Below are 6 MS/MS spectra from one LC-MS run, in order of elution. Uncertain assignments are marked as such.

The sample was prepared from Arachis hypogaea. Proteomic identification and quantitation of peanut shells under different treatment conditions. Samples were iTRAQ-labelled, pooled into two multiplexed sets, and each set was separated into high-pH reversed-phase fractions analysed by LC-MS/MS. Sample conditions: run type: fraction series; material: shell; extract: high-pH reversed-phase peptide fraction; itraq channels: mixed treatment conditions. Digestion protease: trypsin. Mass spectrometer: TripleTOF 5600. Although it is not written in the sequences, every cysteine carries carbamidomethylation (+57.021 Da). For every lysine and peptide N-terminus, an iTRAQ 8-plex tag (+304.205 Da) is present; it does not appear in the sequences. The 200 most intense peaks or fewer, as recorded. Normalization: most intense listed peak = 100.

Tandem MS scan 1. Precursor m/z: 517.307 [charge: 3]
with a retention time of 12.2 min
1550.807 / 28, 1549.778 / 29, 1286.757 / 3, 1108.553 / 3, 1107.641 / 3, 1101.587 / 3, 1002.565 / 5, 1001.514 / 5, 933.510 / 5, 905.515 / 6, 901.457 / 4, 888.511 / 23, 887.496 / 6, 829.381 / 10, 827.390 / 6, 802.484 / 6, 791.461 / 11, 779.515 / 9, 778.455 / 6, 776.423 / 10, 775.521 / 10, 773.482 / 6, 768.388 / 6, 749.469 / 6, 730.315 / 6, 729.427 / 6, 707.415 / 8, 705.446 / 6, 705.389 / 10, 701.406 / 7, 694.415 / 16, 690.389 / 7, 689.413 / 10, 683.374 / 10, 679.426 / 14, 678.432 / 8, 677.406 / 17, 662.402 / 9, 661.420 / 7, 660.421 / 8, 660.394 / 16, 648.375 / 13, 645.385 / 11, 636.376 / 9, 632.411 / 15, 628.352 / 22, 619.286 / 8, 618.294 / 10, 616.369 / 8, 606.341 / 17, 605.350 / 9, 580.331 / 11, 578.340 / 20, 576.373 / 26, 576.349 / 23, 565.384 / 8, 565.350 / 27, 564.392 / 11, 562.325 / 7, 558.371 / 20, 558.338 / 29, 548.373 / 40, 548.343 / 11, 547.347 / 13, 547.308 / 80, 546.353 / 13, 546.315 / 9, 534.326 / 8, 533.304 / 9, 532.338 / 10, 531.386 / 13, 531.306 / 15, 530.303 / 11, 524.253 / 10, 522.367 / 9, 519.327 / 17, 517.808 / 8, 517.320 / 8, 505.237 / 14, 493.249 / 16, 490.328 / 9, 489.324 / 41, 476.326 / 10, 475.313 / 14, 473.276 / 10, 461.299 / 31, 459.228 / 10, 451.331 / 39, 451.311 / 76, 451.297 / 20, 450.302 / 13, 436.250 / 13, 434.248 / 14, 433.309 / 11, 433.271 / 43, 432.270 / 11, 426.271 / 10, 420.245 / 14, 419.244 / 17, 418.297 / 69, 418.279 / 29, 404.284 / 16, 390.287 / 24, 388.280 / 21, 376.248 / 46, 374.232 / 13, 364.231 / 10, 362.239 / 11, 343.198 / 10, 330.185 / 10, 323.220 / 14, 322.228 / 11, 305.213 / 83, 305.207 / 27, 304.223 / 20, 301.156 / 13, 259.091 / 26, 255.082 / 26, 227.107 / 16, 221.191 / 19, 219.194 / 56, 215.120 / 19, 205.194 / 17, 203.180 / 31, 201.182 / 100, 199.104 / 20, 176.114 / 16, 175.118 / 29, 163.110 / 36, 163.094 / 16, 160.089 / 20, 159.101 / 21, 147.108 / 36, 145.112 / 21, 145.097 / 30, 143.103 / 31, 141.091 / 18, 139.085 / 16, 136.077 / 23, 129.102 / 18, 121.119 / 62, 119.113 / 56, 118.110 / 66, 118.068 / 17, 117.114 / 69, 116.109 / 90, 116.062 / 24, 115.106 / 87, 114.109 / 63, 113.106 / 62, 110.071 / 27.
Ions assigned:
113.106  reporter
114.109  reporter
115.106  reporter
116.109  reporter
117.114  reporter
118.110  reporter
119.113  reporter
121.119  reporter
305.213  cleaved tag
433.271  b1
433.309  y1-H2O
451.311  y1
519.327  a2
547.308  b2
548.373  y2
632.411  a3
645.385  y3-NH3
660.394  b3
662.402  y3
773.482  b4
888.511  b5
1002.565  b6
Candidates:
1. QNLLDNPK - strong
Precursor neutral mass: 1548.899 Da
Residues whose order the peaks leave open: none

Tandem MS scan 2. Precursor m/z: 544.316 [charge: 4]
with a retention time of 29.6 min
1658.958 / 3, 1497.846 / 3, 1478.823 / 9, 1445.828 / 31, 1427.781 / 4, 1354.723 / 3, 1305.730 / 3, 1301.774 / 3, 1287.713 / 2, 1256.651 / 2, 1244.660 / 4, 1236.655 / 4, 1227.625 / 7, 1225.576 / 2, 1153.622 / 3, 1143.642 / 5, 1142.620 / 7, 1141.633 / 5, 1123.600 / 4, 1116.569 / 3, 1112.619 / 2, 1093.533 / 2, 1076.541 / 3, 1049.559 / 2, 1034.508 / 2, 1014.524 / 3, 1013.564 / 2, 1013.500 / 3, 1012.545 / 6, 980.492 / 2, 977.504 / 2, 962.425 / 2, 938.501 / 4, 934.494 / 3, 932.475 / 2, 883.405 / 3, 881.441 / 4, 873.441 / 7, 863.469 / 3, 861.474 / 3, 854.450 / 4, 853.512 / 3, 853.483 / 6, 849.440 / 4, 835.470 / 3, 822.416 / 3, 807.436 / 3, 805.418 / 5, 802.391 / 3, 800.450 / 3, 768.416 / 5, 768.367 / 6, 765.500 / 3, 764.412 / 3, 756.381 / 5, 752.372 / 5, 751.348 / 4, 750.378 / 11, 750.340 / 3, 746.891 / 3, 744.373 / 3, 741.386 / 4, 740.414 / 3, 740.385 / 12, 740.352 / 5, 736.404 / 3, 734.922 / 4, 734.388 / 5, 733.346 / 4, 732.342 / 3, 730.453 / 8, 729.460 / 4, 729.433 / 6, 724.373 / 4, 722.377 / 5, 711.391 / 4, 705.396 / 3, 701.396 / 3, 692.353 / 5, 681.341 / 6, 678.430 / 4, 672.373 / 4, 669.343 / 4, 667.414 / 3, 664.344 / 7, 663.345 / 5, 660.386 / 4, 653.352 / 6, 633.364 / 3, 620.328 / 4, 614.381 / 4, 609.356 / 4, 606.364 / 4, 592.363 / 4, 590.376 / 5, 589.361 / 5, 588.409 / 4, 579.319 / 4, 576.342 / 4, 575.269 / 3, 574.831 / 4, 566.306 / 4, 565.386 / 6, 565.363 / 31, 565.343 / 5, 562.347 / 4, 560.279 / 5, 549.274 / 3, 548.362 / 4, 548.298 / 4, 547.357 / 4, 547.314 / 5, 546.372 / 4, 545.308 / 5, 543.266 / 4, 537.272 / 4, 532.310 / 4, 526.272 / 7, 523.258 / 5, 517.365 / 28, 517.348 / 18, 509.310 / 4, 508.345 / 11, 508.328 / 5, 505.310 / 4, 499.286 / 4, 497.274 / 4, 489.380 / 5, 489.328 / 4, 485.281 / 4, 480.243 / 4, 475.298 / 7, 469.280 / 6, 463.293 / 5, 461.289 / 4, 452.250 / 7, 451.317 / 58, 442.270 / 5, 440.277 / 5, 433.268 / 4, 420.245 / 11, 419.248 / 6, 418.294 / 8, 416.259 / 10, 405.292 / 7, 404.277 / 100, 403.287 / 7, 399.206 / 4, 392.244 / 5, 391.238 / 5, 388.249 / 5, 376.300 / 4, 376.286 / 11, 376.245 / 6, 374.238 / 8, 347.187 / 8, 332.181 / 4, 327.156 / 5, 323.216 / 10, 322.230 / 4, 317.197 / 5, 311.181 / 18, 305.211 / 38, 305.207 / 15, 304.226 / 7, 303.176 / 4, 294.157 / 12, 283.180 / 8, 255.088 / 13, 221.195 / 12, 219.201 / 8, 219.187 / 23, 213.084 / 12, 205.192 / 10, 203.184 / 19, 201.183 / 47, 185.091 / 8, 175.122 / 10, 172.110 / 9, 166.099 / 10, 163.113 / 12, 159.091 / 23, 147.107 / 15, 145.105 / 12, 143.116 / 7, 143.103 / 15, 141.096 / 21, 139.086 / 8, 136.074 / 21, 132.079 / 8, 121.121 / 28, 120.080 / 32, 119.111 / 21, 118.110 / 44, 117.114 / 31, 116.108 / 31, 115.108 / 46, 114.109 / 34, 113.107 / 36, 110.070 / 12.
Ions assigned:
113.107  reporter
114.109  reporter
115.108  reporter
116.108  reporter
117.114  reporter
118.110  reporter
119.111  reporter
121.121  reporter
159.091  W immonium
283.180  y3^2+
305.211  cleaved tag
311.181  internal-PGR
374.238  y5-H2O^2+
376.286  a1
404.277  b1
451.317  y1
508.345  y2
517.365  b2
523.258  internal-PDPGR
565.363  y3
681.341  internal-PGRWPS
705.396  b10^2+
729.433  b4
740.385  b11-NH3^2+
835.470  y6-NH3
853.483  b14-H2O^2+
1305.730  b9-NH3
1427.781  y11-H2O
1445.828  y11
1478.823  b11-H2O
Candidates:
1. VIPDPGRWPSSLGGK - weak
Precursor neutral mass: 2173.235 Da

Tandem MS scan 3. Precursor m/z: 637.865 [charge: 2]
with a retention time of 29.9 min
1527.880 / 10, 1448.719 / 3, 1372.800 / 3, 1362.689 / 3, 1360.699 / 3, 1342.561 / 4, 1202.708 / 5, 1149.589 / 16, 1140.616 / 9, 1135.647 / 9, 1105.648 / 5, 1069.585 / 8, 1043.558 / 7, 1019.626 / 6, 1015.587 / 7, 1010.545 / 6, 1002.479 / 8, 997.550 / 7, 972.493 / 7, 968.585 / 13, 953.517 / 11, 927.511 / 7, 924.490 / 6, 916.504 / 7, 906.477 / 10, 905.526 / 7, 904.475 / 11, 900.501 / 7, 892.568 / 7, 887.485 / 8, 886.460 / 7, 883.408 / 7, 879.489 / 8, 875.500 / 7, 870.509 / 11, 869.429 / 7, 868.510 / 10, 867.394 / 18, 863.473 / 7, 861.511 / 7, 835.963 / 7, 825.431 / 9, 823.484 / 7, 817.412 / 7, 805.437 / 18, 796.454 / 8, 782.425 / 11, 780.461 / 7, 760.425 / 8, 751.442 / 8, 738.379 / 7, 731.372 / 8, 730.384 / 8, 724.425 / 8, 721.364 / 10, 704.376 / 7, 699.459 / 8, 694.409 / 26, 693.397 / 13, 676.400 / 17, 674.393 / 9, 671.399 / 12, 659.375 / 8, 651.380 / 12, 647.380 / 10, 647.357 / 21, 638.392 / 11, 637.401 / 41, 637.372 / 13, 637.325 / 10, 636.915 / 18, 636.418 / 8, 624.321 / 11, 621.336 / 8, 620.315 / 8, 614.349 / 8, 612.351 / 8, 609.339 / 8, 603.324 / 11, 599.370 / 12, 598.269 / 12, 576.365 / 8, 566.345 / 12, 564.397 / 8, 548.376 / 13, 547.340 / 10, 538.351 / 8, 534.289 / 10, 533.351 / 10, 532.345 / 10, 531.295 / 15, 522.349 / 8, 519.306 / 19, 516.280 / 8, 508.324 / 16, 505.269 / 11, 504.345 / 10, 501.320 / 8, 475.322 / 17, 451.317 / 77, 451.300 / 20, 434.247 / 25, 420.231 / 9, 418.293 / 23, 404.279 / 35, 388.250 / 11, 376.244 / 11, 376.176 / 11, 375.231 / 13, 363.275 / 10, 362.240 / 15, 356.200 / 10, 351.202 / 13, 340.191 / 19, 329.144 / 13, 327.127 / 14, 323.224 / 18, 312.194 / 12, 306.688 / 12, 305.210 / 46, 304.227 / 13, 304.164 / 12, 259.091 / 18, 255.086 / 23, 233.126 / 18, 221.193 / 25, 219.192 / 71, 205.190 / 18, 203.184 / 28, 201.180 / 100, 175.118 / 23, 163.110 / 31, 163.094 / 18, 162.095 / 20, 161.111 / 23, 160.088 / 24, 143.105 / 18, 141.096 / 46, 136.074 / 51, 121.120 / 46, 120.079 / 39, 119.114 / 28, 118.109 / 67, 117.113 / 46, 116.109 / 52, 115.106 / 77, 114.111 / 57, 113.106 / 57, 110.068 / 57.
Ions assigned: none made
Candidates: no reliable match
Precursor neutral mass: 1273.715 Da

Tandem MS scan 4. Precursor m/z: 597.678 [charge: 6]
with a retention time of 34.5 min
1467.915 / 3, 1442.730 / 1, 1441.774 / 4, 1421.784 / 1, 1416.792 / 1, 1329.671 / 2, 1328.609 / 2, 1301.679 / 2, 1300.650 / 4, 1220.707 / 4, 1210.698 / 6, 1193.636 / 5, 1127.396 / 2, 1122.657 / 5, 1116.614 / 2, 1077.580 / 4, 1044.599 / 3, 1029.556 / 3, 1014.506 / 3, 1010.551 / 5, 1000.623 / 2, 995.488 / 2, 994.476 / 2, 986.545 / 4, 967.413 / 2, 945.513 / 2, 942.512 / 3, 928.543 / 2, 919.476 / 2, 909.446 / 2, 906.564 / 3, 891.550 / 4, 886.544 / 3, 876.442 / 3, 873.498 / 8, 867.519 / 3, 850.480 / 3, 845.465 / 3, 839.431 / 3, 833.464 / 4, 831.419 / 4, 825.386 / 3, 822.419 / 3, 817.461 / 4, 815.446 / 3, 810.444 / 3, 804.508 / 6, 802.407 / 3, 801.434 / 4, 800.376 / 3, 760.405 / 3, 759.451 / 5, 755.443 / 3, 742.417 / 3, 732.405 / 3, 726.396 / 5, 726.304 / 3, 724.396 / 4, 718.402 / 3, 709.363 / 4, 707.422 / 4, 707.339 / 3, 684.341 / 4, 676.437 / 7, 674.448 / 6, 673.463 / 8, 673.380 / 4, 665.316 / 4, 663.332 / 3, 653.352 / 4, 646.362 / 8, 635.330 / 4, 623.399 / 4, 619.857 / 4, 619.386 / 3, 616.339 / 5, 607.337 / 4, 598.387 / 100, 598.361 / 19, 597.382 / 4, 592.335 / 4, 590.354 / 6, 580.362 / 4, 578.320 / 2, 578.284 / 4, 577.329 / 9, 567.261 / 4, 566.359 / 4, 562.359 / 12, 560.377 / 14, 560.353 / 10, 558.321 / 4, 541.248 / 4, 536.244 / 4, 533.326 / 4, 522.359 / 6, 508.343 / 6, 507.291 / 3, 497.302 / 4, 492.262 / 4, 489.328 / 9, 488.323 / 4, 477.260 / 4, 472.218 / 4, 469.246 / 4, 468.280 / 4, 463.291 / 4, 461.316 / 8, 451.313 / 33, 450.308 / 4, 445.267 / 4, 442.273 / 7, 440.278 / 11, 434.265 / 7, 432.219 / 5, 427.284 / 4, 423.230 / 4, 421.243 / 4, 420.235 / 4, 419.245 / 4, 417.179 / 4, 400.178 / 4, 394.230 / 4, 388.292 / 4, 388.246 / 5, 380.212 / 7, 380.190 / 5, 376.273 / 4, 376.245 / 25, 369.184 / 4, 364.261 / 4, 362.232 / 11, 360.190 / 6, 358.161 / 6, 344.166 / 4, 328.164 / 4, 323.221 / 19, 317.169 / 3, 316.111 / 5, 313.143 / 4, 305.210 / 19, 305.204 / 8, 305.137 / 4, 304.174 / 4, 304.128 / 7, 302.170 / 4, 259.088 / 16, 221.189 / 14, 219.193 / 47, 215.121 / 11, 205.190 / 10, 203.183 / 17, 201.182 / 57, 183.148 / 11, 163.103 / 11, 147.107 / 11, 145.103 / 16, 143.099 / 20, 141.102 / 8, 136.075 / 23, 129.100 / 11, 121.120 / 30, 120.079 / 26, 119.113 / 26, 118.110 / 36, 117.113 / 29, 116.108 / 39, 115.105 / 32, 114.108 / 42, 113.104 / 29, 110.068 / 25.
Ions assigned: none made
Candidates: no reliable match
Precursor neutral mass: 3580.024 Da

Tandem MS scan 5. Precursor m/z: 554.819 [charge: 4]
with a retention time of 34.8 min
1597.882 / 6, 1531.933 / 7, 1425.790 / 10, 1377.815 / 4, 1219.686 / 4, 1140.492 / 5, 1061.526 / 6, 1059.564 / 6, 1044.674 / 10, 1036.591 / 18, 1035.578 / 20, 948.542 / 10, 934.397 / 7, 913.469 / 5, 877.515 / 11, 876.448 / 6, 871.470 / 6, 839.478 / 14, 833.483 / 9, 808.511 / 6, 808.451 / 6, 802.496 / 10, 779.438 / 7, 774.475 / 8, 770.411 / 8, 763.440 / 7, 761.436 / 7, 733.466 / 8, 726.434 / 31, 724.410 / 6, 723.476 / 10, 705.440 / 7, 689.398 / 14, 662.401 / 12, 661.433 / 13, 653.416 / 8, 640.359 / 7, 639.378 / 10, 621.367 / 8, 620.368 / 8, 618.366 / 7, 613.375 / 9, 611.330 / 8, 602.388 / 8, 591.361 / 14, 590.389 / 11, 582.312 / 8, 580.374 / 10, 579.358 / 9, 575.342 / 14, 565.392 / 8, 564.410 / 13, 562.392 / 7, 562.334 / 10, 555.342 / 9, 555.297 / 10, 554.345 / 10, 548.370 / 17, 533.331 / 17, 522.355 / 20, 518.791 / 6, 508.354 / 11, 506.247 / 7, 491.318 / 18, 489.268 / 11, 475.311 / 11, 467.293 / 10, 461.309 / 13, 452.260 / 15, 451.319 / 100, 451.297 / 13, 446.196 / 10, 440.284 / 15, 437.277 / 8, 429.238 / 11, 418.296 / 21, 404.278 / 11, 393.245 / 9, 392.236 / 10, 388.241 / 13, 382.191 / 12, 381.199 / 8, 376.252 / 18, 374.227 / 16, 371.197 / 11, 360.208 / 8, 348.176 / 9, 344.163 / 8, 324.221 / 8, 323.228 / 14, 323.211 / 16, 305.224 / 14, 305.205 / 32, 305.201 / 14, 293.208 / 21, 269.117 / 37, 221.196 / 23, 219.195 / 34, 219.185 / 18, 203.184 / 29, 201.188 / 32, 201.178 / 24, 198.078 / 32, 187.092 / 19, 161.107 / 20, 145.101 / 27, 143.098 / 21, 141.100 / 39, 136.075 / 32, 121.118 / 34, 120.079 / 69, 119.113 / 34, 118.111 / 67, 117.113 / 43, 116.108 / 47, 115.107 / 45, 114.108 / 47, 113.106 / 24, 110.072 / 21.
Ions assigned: none made
Candidates: not identified
Precursor neutral mass: 2215.247 Da

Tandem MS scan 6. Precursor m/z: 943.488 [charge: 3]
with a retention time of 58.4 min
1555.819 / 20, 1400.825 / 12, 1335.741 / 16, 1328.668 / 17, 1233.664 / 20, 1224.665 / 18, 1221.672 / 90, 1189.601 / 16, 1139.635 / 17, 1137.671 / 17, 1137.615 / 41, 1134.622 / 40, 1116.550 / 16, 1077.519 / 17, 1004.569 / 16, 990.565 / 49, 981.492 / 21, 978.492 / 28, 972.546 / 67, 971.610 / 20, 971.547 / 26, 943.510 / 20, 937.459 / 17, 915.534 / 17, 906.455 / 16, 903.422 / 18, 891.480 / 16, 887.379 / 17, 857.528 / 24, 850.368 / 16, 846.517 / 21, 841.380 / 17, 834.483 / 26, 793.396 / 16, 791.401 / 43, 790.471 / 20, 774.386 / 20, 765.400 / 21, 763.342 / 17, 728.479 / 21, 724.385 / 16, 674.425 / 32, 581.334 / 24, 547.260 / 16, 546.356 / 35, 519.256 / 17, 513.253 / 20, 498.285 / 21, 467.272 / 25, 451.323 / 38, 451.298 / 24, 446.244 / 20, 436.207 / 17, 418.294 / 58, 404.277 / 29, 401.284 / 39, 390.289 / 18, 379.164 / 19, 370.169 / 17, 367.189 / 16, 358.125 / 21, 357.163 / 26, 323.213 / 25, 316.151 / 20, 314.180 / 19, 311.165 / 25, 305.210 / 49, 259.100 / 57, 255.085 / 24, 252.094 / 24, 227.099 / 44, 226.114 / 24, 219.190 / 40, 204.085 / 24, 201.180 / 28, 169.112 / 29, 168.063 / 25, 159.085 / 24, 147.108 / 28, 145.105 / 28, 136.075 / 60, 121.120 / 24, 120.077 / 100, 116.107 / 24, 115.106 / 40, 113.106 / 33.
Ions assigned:
113.106  reporter
115.106  reporter
116.107  reporter
121.120  reporter
136.075  Y immonium
401.284  y3
418.294  b1
546.356  b2
674.425  b3
724.385  y12-H2O^2+
728.479  y6
846.517  b5
857.528  y7
915.534  b6-H2O
971.547  y8
972.546  b7-H2O
990.565  b7
1134.622  y9
1137.615  b8
1221.672  y10
Candidates:
1. LQQTASGFPEMLSYNEVIDILR - strong
Precursor neutral mass: 2827.442 Da
Residues whose order the peaks leave open: T4-A5, S6-G7, P9-L12, V17-D19, I20-R22